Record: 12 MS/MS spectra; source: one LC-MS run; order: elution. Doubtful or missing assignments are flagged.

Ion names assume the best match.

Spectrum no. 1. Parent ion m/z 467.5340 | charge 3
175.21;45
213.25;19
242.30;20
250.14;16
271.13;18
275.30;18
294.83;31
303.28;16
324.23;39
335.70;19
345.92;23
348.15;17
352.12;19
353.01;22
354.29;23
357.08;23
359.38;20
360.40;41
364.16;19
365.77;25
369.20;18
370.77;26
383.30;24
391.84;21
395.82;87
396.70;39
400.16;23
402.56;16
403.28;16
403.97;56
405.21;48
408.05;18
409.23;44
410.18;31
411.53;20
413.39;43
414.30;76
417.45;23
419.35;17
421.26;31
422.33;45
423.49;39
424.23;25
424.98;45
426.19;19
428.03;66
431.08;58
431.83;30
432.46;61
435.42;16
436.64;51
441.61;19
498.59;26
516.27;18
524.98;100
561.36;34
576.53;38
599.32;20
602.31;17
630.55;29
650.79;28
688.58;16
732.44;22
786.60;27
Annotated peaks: nothing assigned
Peptide: not identified

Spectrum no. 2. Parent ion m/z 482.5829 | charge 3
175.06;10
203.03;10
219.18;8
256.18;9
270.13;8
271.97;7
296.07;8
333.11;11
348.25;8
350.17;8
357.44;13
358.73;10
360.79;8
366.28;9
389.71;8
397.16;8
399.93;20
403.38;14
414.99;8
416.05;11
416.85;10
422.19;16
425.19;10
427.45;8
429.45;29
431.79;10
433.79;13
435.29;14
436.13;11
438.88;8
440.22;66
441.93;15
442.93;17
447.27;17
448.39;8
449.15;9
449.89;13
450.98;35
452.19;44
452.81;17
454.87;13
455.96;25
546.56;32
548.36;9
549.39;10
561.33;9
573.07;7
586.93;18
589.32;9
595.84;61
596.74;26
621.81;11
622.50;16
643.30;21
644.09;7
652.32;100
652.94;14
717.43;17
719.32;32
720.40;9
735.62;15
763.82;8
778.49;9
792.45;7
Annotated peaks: nothing assigned
Peptide: none found

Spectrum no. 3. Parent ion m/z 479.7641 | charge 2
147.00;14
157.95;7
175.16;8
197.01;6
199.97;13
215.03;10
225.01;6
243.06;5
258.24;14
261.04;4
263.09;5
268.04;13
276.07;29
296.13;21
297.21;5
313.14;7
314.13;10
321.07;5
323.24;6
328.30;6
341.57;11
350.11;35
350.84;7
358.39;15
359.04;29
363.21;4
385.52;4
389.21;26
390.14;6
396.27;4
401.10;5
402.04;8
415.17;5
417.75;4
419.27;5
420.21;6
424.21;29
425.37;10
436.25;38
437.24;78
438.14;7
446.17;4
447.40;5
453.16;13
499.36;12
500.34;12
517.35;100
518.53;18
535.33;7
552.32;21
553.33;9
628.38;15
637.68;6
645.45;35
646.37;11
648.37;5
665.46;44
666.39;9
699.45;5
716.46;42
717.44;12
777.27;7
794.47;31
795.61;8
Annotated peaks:
m/z 147.00: y1 +K
m/z 276.07: y2 +E
m/z 389.21: y3 +I
m/z 517.35: y4 +Q
m/z 645.45: y5 +Q
m/z 323.24: y5++
m/z 716.46: y6 +A
m/z 359.04: y6++
m/z 243.06: b2 +EL
m/z 314.13: b3 +A
m/z 258.24: y2-H2O
m/z 499.36: y4-H2O
m/z 628.38: y5-NH3
m/z 699.45: y6-NH3
m/z 225.01: b2-H2O
m/z 296.13: b3-H2O
m/z 424.21: b4-H2O
m/z 552.32: b5-H2O
m/z 665.46: b6-H2O
m/z 794.47: b7-H2O
m/z 215.03: a2
m/z 390.14: y3 iso1
m/z 425.37: b4-H2O iso1
m/z 518.53: y4 iso1
m/z 553.33: b5-H2O iso1
m/z 646.37: y5 iso1
m/z 717.44: y6 iso1
m/z 795.61: b7-H2O iso1
Peptide: ELAQQIEK
Estimated probability: 98%

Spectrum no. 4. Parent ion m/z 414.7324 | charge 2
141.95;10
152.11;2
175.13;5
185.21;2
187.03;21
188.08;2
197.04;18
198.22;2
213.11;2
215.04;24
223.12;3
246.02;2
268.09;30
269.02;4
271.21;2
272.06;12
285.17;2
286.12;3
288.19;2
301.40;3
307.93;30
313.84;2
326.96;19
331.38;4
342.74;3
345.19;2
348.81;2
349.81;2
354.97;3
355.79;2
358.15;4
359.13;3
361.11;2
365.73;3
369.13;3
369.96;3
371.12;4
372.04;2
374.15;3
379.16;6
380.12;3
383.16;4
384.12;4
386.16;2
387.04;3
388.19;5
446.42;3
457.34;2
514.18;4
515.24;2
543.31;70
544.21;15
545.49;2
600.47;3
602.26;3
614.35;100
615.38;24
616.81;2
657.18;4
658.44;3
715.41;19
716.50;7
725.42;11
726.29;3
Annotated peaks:
m/z 175.13: y1 +R
m/z 331.38: y3 +GV
m/z 543.31: y5 +PD
m/z 272.06: y5++
m/z 614.35: y6 +A
m/z 307.93: y6++
m/z 715.41: y7 +T
m/z 215.04: b2 +IT
m/z 286.12: b3 +A
m/z 383.16: b4 +P
m/z 197.04: b2-H2O
m/z 268.09: b3-H2O
m/z 187.03: a2
m/z 544.21: y5 iso1
m/z 615.38: y6 iso1
m/z 716.50: y7 iso1
Peptide: ITAPDGVR
Estimated probability: 95%

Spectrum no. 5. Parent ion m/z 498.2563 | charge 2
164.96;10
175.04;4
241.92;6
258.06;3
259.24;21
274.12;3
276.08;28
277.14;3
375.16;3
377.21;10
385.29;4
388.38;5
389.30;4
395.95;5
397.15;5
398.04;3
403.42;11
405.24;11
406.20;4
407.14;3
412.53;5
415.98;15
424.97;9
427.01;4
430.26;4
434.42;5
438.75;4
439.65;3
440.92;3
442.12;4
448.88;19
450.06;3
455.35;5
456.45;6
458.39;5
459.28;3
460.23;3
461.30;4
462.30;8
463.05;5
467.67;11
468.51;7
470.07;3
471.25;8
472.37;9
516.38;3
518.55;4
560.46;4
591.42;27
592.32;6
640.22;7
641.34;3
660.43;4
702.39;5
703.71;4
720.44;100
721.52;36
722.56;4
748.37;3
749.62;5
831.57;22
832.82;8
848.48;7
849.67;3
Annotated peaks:
m/z 591.42: y5
m/z 720.44: y6 +E
m/z 848.48: y7 +Q
m/z 424.97: y7++
m/z 405.24: b3 +FQE
m/z 461.30: y4-NH3
m/z 415.98: y7-H2O++
m/z 259.24: b2-NH3 or y2-NH3
m/z 276.08: b2 or y2
m/z 377.21: y3 or a3
m/z 831.57: b7-H2O or y7-NH3
m/z 406.20: b3 iso1
m/z 592.32: y5 iso1
m/z 721.52: y6 iso1
m/z 849.67: y7 iso1
Peptide: FQELTTEK
Estimated probability: 50%
Not ruled out: FQEETTLK (40%)

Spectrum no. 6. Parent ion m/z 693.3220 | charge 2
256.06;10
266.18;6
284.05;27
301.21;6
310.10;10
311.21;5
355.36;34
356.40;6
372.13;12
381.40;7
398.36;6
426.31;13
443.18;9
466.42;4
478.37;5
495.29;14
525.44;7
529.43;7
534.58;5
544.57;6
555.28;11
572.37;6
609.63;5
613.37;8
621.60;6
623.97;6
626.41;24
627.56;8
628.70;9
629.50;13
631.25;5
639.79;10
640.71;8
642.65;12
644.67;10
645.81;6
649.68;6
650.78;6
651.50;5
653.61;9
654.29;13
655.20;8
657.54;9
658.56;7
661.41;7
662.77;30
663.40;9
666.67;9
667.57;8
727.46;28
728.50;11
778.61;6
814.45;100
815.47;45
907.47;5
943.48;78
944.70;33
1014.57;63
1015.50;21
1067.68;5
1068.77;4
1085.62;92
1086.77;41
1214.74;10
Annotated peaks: nothing assigned
Peptide: none found

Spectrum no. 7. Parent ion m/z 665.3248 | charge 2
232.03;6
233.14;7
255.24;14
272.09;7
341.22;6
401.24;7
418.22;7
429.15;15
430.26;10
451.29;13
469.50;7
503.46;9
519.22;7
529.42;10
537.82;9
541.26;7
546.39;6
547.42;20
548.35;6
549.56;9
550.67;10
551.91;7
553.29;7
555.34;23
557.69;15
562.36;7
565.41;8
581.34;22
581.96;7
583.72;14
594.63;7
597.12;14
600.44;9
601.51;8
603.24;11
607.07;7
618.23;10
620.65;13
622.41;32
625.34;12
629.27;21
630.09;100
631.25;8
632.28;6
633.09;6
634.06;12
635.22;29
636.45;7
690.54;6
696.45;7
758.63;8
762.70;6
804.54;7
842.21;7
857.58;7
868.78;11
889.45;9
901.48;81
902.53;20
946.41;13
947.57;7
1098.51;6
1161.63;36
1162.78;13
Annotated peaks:
m/z 503.46: y4
m/z 618.23: y5 +D
m/z 804.54: y7 +GE
m/z 901.48: y8 +P
m/z 451.29: y8++
m/z 1161.63: y10 +PY
m/z 581.34: y10++
m/z 630.09: y11++ +P
m/z 429.15: b4
m/z 600.44: y5-H2O
m/z 565.41: b6-H2O
m/z 401.24: a4
m/z 555.34: a6
m/z 902.53: y8 iso1
m/z 1162.78: y10 iso1
Peptide: APPYPGEDSLQR
Estimated probability: 90%

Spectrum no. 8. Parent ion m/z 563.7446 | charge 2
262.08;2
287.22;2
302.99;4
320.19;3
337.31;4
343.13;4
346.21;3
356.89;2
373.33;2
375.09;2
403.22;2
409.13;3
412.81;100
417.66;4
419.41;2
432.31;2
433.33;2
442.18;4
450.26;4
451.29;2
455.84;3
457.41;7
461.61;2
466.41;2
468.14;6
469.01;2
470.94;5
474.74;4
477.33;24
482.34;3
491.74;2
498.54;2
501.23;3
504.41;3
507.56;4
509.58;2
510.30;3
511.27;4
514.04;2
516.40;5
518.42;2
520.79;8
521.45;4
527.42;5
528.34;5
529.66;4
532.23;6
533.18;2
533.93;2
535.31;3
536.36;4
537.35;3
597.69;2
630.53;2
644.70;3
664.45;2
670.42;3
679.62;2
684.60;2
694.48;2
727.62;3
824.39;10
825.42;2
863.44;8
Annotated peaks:
m/z 343.13: y3 +APR
m/z 670.42: y6 +PDD
m/z 824.39: y8 +PG
m/z 412.81: y8++
m/z 477.33: y9++ +E
m/z 302.99: b2 +[+42.0106]-ME
m/z 825.42: y8 iso1
Peptide: [+42.0106]-MEPGPDDAPR
Estimated probability: 55%

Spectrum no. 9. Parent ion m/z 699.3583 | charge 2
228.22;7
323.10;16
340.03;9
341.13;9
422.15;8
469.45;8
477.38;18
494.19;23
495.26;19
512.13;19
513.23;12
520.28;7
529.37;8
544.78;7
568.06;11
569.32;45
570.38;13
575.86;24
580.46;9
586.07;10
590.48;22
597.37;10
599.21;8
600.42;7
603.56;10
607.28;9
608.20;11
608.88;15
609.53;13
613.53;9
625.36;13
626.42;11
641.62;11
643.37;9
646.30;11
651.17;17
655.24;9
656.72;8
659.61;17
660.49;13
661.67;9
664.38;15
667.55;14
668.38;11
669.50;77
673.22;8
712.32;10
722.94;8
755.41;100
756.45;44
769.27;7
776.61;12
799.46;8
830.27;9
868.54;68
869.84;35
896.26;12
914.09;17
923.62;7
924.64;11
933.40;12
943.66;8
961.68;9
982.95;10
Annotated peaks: nothing assigned
Peptide: no confident match

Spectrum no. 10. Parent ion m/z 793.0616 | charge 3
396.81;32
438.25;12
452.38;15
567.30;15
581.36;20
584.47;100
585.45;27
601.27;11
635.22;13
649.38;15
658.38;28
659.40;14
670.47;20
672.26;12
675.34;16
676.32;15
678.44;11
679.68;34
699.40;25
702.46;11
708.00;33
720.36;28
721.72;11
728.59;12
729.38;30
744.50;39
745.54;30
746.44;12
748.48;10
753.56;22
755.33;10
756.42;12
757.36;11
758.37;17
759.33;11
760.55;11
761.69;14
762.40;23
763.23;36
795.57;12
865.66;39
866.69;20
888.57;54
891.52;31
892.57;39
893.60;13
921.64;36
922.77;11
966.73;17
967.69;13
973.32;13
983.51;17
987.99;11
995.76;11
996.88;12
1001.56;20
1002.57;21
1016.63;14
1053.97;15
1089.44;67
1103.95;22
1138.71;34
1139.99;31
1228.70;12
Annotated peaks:
m/z 567.30: y5
m/z 396.81: y7++ +PQ
m/z 921.64: y8 +E
m/z 1053.97: y18++
m/z 1089.44: y19++ +A
m/z 702.46: b7
m/z 865.66: b8 +Y
m/z 1002.57: b9 +H
m/z 1228.70: b11 +II
m/z 679.68: b12++ +E
m/z 678.44: y6-NH3
m/z 866.69: b8 iso1
m/z 922.77: y8 iso1
Peptide: SIADSLDYHIIEVEPQYTGAR
Estimated probability: 65%

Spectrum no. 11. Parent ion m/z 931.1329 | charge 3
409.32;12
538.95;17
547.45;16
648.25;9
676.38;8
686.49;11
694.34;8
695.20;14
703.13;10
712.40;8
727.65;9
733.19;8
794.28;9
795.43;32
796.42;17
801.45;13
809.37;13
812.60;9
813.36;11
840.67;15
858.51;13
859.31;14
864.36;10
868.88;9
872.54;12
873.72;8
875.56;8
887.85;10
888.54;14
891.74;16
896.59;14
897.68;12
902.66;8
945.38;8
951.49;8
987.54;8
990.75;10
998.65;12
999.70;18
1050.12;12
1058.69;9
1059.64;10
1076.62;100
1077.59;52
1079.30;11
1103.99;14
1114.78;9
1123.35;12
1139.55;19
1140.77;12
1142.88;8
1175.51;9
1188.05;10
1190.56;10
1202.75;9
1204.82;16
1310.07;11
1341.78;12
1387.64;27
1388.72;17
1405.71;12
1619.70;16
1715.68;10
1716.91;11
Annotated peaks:
m/z 547.45: y5
m/z 648.25: y6 +T
m/z 795.43: y7 +F
m/z 1076.62: y10 +PAI
m/z 538.95: y10++
m/z 1204.82: y11 +Q
m/z 703.13: y13++ +AE
m/z 809.37: y15++ +LV
m/z 1139.55: y21++
m/z 712.40: b7
m/z 813.36: b8 +T
m/z 1175.51: b11 +TNM[+15.9949]
m/z 1387.64: b13 +LV
m/z 794.28: b15++ +AE
m/z 1715.68: b16 +Q
m/z 858.51: b16++
m/z 1123.35: b21++
m/z 1058.69: y10-H2O
m/z 1059.64: y10-NH3
m/z 796.42: y7 iso1
m/z 1077.59: y10 iso1
m/z 1388.72: b13 iso1
Peptide: SLPTDPTTTNM[+15.9949]LVAEQPAIFTGSEVR
Estimated probability: 90%

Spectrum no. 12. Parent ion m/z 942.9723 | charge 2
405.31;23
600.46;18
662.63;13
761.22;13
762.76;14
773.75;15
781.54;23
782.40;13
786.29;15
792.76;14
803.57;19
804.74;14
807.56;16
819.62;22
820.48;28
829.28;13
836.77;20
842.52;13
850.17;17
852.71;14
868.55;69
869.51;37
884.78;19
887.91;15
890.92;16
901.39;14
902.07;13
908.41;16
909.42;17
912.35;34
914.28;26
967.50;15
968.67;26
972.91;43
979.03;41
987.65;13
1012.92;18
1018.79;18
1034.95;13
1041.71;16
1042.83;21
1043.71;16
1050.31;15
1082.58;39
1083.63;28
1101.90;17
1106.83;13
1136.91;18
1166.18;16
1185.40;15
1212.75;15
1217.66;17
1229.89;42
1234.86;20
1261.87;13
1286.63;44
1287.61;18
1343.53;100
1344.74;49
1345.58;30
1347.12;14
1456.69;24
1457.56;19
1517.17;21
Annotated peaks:
m/z 405.31: y3 +TER
m/z 781.54: y6 +NYV
m/z 868.55: y7 +S
m/z 967.50: y8 +V
m/z 1082.58: y9 +D
m/z 1229.89: y10 +F
m/z 1286.63: y11 +G
m/z 1343.53: y12 +G
m/z 1456.69: y13 +L
m/z 829.28: y15++ +TV
m/z 803.57: b8
m/z 782.40: y6 iso1
m/z 869.51: y7 iso1
m/z 1083.63: y9 iso1
m/z 1287.61: y11 iso1
m/z 1457.56: y13 iso1
Peptide: IDTVLGGFDVSNYVTER
Estimated probability: 99%

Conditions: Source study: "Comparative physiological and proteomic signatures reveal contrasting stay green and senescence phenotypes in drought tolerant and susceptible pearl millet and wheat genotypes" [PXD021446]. Species listed for the study: Triticum aestivum and [Pennisetum] glaucum subsp. monodii. Recorded for this sample: extract: total protein, SDS-PAGE pre-fractionated, in-gel tryptic digest. For digestion, trypsin was used. Fragmentation by CID; spectra measured on LTQ Orbitrap Elite. The fragment scans are low resolution (about ±0.5 m/z).